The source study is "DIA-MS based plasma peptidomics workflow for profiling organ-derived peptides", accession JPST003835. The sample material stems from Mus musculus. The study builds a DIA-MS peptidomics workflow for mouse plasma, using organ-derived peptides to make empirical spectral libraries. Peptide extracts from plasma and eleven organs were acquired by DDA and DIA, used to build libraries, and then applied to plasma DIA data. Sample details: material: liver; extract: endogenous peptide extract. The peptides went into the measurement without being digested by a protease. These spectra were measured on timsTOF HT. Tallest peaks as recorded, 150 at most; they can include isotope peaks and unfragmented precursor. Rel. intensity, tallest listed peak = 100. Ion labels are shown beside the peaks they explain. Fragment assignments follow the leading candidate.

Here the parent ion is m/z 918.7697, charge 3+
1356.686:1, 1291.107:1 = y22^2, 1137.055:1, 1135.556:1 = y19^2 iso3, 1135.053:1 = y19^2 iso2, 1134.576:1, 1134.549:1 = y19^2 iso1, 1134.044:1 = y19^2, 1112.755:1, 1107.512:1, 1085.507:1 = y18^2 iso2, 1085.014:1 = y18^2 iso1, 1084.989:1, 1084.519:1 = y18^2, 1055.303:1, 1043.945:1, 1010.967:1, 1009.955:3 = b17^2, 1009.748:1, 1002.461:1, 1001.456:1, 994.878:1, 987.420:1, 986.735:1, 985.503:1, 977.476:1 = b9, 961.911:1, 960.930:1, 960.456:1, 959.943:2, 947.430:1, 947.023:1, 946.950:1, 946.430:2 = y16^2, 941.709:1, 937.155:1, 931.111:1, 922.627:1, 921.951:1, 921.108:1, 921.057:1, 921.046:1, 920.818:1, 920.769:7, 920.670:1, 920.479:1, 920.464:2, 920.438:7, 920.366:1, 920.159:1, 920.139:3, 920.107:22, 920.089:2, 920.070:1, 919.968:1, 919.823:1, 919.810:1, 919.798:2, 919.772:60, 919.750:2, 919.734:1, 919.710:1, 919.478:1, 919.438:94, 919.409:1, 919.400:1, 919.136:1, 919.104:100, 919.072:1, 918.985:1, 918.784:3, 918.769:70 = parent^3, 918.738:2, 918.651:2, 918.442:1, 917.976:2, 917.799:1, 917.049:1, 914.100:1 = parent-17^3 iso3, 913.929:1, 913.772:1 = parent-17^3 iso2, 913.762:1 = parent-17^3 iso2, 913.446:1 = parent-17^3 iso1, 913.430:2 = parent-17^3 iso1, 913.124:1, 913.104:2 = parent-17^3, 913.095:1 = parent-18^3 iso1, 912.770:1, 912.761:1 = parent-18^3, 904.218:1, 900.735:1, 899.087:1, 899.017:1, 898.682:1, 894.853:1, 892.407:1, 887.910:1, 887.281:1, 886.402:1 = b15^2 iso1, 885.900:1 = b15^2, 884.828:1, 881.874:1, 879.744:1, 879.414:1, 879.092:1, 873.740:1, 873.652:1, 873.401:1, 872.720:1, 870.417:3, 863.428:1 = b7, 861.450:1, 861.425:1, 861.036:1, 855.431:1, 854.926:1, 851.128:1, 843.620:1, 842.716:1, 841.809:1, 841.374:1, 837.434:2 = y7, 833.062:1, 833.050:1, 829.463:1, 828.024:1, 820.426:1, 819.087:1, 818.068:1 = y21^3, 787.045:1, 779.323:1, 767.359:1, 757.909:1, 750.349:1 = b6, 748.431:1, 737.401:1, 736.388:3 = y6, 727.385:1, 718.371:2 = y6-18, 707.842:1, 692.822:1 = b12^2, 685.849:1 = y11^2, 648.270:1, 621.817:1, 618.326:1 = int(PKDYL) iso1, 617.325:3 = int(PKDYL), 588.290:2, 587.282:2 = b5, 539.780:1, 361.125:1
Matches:
  [+42.0106]-MEGKVYIGGEDYEKEFTPKDYLT - fairly confident
Theoretical neutral mass: 2753.2782 Da
Precursor error: +3.3 ppm
Explained intensity: 22%
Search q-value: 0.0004
Protein: Indolethylamine N-methyltransferase (Inmt, P40936)
Position in protein: 1-23
Organism: Mus musculus
Residues whose order the peaks leave open: G3-K4, E10-Y12, E13-E15, P18-T23